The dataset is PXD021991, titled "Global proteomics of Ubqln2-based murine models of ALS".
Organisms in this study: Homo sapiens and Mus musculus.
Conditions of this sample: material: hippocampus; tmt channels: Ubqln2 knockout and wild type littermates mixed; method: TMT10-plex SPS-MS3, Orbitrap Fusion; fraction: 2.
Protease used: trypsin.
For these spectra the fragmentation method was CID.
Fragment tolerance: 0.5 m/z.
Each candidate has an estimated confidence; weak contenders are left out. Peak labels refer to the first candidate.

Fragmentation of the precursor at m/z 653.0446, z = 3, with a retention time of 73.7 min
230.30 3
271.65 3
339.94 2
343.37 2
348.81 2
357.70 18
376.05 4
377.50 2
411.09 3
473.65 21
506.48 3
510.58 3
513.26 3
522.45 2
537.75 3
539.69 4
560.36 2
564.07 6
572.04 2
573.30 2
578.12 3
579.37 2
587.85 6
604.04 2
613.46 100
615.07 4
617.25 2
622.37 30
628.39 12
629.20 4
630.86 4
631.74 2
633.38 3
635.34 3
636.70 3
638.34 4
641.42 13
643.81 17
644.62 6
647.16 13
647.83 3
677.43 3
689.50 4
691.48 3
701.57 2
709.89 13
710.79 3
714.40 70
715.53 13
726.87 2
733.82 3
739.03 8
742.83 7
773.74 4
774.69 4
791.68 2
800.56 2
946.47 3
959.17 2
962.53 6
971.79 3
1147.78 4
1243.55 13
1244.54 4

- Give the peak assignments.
  - 560.36: y3 +SPK(+229.16)
- 714.40: y5 +PG
- 357.70: y5²⁺
- 506.48: y8²⁺ +PTV
- 946.47: b7
- 473.65: b7²⁺
- 522.45: b8²⁺ +P
- 1243.55: b10 +TV
- 622.37: b10²⁺
- 742.83: b13²⁺ +PGS
- 613.46: b10-H2O²⁺
- 647.16: p-H2O³⁺
- 1244.54: b10 iso1

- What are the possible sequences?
  (+229.16)-QGIAVM(+15.99)TPTVPGSPK(+229.16)
Estimated probability: 99%

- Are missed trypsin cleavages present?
  Missed cleavages: none.

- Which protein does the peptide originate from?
  SH3 and multiple ankyrin repeat domains protein 2 (SHANK2, Q9UPX8, Homo sapiens), residues 819 to 833 (other genes whose proteins hold it: 1).